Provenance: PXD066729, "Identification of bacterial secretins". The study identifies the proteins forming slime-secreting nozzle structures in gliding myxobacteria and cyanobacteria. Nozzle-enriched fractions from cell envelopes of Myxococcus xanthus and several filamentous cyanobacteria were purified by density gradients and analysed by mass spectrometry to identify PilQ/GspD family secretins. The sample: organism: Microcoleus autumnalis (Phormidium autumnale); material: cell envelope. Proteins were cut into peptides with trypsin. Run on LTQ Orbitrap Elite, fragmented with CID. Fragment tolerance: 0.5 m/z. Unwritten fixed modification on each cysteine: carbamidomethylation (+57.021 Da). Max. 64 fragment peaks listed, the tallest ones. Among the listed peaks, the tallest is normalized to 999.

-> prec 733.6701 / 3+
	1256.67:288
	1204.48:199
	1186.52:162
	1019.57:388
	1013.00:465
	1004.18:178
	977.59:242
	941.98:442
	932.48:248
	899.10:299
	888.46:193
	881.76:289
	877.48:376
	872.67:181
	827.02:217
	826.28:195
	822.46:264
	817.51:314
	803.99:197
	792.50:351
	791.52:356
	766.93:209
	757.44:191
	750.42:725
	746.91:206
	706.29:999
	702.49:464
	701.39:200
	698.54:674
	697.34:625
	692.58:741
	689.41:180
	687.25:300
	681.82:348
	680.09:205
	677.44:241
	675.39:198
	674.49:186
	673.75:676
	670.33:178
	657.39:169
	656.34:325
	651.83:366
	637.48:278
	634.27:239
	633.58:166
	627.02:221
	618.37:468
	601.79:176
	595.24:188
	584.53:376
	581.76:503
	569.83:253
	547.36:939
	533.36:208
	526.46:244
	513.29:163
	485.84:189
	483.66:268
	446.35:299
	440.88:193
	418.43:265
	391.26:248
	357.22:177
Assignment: M[Dioxidation]RDTDVPVSFSDAQATEAAR (moderate, 80%)
Explained peaks: 446.35 y4, 547.36 y5, 618.37 y6, 817.51 y8, 932.48 y9, 1019.57 y10, 750.42 b6, 791.52 b14 2+, 827.02 b15 2+, 877.48 b16 2+, 941.98 b17 2+, 977.59 b18 2+, 1013.00 b19 2+, 1004.18 b19-H2O 2+, 634.27 b5-NH3 or b11 2+